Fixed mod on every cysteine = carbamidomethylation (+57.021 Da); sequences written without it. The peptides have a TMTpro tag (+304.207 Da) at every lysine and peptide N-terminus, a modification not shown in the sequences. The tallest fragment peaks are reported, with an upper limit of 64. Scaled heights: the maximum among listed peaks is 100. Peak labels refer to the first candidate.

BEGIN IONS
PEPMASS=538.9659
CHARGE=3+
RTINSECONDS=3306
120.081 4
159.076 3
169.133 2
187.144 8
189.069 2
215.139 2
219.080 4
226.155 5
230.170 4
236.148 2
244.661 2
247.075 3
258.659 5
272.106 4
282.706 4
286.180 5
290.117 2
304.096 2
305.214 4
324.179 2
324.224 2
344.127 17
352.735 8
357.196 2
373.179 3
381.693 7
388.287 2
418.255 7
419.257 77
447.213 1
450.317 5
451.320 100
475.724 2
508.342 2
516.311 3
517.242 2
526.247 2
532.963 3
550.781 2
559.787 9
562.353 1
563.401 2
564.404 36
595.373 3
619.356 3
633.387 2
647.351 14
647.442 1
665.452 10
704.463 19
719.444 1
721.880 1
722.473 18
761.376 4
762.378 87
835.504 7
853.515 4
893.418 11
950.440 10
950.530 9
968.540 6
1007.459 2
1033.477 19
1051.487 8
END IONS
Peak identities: 159.08 GT internal; 187.14 TI-CO internal; 189.07 MG internal; 215.14 TI internal; 219.08 MD-CO internal; 247.08 MD internal; 272.11 MGT-H2O internal; 282.71 y2²⁺; 290.12 MGT internal; 304.10 DMG internal; 305.21 whole tag; 324.22 y3-H2O²⁺; 344.13 PMD internal; 352.74 y4-H2O²⁺; 418.26 y5-H2O²⁺; 419.26 b1; 451.32 y1; 516.31 b2; 532.96 prec-H2O³⁺; 564.40 y2; 619.36 a3; 647.35 b3; 647.44 y3-H2O; 665.45 y3; 704.46 y4-H2O; 722.47 y4; 762.38 b4; 835.50 y5-H2O; 853.52 y5; 893.42 b5; 950.44 b6; 950.53 y6-H2O; 968.54 y6; 1033.48 b7-H2O; 1051.49 b7
Candidate: NPMDMGTIK 99%
Error: -0.5 ppm | Backbone bonds with an ion: 8 of 8 | Observed mass: 1613.876 Da

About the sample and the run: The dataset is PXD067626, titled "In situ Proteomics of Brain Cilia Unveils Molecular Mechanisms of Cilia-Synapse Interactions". Derived from Mus musculus. Experimental condition: extract: streptavidin-enriched biotinylated proteins; fraction: fraction 8. Digestion: trypsin. The data were collected using HCD fragmentation.